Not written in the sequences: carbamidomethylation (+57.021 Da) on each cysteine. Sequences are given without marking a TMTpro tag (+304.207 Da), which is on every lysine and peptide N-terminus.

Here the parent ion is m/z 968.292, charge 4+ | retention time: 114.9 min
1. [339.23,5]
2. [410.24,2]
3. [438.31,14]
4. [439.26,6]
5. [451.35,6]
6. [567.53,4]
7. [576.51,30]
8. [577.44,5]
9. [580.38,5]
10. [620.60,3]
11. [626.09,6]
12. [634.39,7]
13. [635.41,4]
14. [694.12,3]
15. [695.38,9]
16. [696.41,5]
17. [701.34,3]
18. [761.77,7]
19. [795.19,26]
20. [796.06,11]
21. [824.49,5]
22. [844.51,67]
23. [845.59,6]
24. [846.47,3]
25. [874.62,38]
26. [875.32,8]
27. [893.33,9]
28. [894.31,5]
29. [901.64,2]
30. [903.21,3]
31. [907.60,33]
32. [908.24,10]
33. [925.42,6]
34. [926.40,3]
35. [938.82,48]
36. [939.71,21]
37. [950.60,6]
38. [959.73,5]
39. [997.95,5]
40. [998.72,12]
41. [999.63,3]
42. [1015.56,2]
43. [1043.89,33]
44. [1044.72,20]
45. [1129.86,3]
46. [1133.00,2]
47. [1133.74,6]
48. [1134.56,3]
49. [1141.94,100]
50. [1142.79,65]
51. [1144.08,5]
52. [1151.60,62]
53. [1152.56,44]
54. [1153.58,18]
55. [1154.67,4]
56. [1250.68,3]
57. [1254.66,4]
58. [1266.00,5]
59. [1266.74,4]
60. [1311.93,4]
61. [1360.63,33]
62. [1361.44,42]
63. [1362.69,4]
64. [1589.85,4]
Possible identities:
#1 FTYVSLNQEGKPLPVPQLVPETEDEK: almost certain
Explained intensity: 53% | Backbone bonds with an ion: 12 of 25 | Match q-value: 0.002 | Protein: Cytosolic acyl coenzyme A thioester hydrolase (Acot7, Q64559) | Location: 331-356 | Protein's organism: Rattus norvegicus | Observed mass: 3869.139 Da | Termini: one end was not made by the enzyme | Stretches of unproven order: F1-L6, N7-K11, P12-L13, P16-L18, P20-E21
Identified fragments: 1141.94 = b15 2+ | 844.51 = y12 2+ | 1151.60 = y7 | 938.82 = b11 2+ | 1152.56 = y7 13C | 1043.89 = b13 2+ | 1360.63 = b19 2+ | 576.51 = y7 2+ | 795.19 = y11 2+ | 893.33 = y13 2+ | 695.38 = y3 | 451.35 = y1 | 925.42 = y5 | 824.49 = y4 | 580.38 = y2 | 1250.68 = y8 | 926.40 = y5 13C | 1015.56 = b6

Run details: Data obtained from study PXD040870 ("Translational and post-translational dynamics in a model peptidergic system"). The origin of the sample is Rattus norvegicus. The sample: strain: Sprague Dawley; material: supraoptic nucleus (neuronal cell bodies); group: treatments mixed within TMT plex: control and 48 h water deprivation; fraction: 12. Digestion was done with trypsin. Fragment spectra were generated by CID and measured on Orbitrap Fusion Lumos. Fragment m/z values are accurate only to about 0.5.